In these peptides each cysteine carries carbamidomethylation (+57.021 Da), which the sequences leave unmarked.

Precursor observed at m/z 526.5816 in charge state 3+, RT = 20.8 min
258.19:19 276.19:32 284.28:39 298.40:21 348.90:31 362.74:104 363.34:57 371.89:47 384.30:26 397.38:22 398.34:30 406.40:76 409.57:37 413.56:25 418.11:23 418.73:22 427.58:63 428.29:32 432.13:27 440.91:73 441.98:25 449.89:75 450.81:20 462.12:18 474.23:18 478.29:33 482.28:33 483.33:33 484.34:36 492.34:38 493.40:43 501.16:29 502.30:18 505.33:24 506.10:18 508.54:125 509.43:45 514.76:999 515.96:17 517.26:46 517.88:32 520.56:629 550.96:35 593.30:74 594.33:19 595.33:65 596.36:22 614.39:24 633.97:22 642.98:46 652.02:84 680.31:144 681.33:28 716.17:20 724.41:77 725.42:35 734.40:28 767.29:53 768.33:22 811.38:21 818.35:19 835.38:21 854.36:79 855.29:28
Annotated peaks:
  276.19 y2
  478.29 y4
  593.30 y5
  680.31 y6
  767.29 y7
  854.36 y8
  482.28 b4
  595.33 b5
  724.41 b6
  362.74 b6 2+
  811.38 b7
  652.02 b12 2+
  520.56 precursor-H2O 3+
  594.33 y5 13C
  596.36 b5 13C
  681.33 y6 13C
  725.42 b6 13C
  768.33 y7 13C
  855.29 y8 13C
Ranking:
* PRDLLESSSDSDEK, 99%
PTMs: none
Formula: C63H104N18O29
Error: +0.8 ppm
Bonds covered: 8 of 13
Neutral mass: 1576.723 Da

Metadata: Experimental condition: run type: standard; material: synthetic tryptic peptide pool. Fragmentation was carried out by CID, with Orbitrap Fusion ETD as the instrument. Fragment m/z values are accurate only to about 0.5. Sample: chemically synthesised peptides.